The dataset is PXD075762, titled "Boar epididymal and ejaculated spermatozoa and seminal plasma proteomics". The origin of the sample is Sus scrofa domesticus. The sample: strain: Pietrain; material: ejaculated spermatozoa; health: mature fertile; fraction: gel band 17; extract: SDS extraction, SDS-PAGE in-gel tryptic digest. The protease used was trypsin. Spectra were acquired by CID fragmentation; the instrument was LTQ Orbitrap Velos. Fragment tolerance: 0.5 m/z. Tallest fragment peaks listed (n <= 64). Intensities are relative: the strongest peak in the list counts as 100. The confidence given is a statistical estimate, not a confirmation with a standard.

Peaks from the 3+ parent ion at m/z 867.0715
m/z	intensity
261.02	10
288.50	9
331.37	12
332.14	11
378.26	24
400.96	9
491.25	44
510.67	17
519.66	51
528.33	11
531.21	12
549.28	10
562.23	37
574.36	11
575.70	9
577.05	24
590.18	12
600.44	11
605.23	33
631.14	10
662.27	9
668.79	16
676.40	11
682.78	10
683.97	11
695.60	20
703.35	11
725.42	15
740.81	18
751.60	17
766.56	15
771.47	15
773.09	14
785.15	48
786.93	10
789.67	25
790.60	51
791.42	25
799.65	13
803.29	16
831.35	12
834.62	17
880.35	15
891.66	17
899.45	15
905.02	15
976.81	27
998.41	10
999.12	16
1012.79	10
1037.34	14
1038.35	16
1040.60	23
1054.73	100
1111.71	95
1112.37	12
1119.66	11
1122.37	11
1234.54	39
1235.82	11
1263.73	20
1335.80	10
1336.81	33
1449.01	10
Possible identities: no confident match
Observed mass: 2598.193 Da